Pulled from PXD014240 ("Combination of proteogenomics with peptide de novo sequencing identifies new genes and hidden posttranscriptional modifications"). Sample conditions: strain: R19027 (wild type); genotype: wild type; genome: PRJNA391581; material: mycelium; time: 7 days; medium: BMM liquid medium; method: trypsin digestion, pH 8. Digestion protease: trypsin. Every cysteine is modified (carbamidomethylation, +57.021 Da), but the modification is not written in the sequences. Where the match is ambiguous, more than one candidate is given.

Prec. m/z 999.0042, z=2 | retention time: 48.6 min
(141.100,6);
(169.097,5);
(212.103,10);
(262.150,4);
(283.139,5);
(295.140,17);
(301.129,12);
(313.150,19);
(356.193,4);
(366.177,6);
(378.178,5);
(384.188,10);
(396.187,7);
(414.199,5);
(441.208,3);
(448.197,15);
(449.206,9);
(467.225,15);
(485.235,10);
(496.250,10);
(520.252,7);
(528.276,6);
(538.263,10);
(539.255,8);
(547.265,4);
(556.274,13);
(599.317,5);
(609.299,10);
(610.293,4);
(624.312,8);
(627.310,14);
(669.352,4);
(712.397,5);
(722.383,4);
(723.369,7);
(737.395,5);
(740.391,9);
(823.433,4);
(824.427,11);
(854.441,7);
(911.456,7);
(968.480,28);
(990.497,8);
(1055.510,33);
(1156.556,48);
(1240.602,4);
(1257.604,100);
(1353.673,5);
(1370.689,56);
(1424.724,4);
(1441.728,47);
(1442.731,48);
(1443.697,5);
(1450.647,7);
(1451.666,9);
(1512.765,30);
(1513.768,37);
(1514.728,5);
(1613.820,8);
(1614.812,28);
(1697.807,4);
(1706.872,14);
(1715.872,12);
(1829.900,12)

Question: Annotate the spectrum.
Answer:
a2	141.100
b2	169.097
internal PN	212.103
y2	262.150
b3	283.139
internal PNT-H2O	295.140
internal PNT	313.150
a4	356.193
b4-H2O	366.177
b4	384.188
internal PNTT	414.199
b5-H2O	467.225
b5	485.235
y4	496.250
a6	528.276
b6-H2O	538.263
b6	556.274
a7	599.317
b7-H2O	609.299
y5	624.312
b7	627.310
a8	712.397
b8-H2O	722.383
b8-NH3	723.369
y6	737.395
b8	740.391
b9-H2O	823.433
y7	824.427
y8	911.456
y9	968.480
y10	1055.510
y11	1156.556
y12	1257.604
y13-NH3	1353.673
y13	1370.689
y14	1441.728
y14 iso1	1442.731
y15	1512.765
y15 iso1	1513.768
y16	1613.820

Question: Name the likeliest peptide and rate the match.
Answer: APNTTAALTTSGSSLQSFSR
Conf.: high

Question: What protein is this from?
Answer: UBA domain-containing protein (SMACR_07551, A0A8S8ZZB0), residues 931 to 950.

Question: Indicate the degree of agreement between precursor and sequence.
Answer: Theoretical m/z = 999.0004, thus error = +3.9 ppm.

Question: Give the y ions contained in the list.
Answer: y2, y4, y5, y6, y7, y8, y9, y10, y11, y12, y13, y14, y15 and y16.